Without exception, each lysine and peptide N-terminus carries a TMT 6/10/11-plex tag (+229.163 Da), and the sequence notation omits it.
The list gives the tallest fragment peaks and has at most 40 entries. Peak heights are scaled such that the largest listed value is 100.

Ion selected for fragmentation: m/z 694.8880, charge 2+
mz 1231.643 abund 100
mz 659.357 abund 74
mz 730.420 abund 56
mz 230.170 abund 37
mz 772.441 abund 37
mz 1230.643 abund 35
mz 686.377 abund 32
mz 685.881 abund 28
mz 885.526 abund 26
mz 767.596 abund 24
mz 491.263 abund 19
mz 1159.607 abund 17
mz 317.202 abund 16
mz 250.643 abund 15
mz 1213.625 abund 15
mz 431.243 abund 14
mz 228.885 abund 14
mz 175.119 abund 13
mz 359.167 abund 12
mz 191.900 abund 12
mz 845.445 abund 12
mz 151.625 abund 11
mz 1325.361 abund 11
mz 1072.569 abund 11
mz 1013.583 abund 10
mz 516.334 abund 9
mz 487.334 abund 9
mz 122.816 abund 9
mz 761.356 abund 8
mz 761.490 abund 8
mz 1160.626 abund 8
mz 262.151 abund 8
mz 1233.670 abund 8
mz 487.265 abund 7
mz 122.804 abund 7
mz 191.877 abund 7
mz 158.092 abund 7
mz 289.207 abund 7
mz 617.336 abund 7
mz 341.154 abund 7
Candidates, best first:
* SNLDILQNSR, 0.99
Modifications: only the fixed ones
Formula: C55[13C]4H102N17[15N]O20
Bond coverage: 9 of 9
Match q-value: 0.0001
Measured neutral mass: 1387.761 Da
Order taken from the database: none
Fragment matches: 175.119 -> y1; 262.151 -> y2; 617.336 -> y5; 730.420 -> y6; 845.445 -> y7; 1072.569 -> y9; 317.202 -> b1; 431.243 -> b2; 659.357 -> b4; 772.441 -> b5; 885.526 -> b6; 1013.583 -> b7; 158.092 -> y1-NH3; 359.167 -> y3-NH3; 289.207 -> a1; 516.334 -> a3; 685.881 -> p-H2O 2+; 686.377 -> p-NH3 2+; 230.170 -> cleaved tag

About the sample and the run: Sample origin: Lacticaseibacillus rhamnosus. Sample conditions: strain: BS-Pro-8 (KCTC 15876BP); material: bacterial vesicles (extracellular vesicles and cell-derived vesicles, pooled); method: TMT 6-plex, nano-LC C18, Orbitrap Exploris 480; tmt channels: extracellular vesicles and cell-derived vesicles. The sample was digested using trypsin. Fragmentation by HCD.